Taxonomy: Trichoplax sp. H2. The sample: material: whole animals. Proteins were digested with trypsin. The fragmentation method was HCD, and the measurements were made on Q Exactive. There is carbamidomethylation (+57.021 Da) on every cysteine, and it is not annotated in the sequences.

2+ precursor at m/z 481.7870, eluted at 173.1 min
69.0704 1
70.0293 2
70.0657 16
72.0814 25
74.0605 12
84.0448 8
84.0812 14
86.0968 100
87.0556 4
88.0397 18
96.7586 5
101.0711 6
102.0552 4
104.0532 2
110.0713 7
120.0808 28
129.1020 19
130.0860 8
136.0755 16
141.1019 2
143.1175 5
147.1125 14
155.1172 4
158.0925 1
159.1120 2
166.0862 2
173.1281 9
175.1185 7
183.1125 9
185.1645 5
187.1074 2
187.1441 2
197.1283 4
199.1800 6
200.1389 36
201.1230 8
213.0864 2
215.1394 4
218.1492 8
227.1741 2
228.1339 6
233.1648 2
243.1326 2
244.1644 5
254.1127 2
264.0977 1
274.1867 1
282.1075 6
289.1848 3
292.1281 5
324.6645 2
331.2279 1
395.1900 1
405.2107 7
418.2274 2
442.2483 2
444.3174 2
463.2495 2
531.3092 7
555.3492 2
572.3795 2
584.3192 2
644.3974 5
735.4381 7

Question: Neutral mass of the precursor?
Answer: A neutral mass of 961.559 Da follows from (m/z − 1.00728) × 2.

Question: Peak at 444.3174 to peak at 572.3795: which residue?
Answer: The step is 128.0621; glutamine (Q) has residue mass 128.0586 and matches it.

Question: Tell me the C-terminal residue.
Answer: Lysine, written K.

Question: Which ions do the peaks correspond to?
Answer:
| m/z | ion |
|---|---|
| 147.1125 | y1 +K |
| 218.1492 | y2 +A |
| 444.3174 | y4 +LI |
| 572.3795 | y5 +Q |
| 735.4381 | y6 +Y |
| 228.1339 | b2 +NL |
| 129.1020 | y1-H2O |
| 130.0860 | y1-NH3 |
| 201.1230 | y2-NH3 |
| 555.3492 | y5-NH3 |
| 87.0556 | a1 |
| 200.1389 | a2 |
| 199.1800 | internal-LI-CO |
| 227.1741 | internal-LI |
| 292.1281 | internal-YQ |
| 405.2107 | internal-LYQ |
| 84.0448 | Imm-Q-NH3 |
| 84.0812 | Imm-K-NH3 |
| 86.0968 | Imm-L/I |
| 101.0711 | Imm-Q |
| 136.0755 | Imm-Y |

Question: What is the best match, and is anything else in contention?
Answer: NLYQLIAK
Probability: 0.99